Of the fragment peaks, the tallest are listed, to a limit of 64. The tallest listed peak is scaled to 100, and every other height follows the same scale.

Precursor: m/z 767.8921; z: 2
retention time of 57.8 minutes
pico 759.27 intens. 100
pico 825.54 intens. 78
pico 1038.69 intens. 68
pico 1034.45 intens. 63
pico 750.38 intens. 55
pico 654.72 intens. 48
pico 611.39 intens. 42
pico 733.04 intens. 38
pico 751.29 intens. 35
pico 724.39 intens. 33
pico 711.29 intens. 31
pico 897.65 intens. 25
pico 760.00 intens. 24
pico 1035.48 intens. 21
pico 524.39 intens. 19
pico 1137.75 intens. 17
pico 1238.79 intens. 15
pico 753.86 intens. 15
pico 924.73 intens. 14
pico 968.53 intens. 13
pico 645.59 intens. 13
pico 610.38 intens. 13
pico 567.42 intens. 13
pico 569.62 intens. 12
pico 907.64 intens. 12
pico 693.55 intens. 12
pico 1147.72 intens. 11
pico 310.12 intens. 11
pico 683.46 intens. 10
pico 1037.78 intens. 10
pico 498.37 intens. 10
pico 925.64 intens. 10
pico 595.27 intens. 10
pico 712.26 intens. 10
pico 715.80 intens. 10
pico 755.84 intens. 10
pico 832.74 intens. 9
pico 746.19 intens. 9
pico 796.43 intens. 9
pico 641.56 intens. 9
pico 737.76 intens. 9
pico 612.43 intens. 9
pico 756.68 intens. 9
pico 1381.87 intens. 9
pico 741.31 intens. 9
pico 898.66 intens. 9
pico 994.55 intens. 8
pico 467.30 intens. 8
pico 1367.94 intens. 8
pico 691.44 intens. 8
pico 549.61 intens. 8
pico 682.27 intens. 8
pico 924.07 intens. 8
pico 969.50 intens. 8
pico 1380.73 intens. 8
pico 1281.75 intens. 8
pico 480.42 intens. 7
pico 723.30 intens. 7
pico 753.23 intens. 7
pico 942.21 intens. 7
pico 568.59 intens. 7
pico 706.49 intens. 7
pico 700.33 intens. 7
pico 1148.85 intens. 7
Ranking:
#1 NIC[+57.0215]LHTNDIEAVK[+8.0142] [secure]
Modifications: carbamidomethylation on C3 and a heavy SILAC label on K13; Monoisotopic mass: 1533.7701 Da; Share of listed intensity explained: 35%; Cleavages seen: 9 of 12; Source protein: Glyoxalase-like domain-containing protein (NWMN_2164, A0A0H3K9Z4); Organism: Staphylococcus aureus
Assigned peaks: {"567.42": "y5", "796.43": "y7", "897.65": "y8", "1034.45": "y9", "1147.72": "y10", "654.72": "y11²⁺", "711.29": "y12²⁺", "968.53": "b8", "1281.75": "b11", "641.56": "b11²⁺", "1380.73": "b12", "549.61": "y5-H2O", "610.38": "a5", "759.27": "parent-H2O²⁺", "898.66": "y8 iso1", "969.50": "b8 iso1", "1035.48": "y9 iso1", "1148.85": "y10 iso1"}

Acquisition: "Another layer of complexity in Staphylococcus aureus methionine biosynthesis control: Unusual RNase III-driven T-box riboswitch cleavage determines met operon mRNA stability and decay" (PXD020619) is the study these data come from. Species of origin: Staphylococcus aureus subsp. aureus str. Newman. Protease used: trypsin. The experiment used CID for fragmentation. Low-resolution MS/MS; allow 0.5 m/z on fragment masses.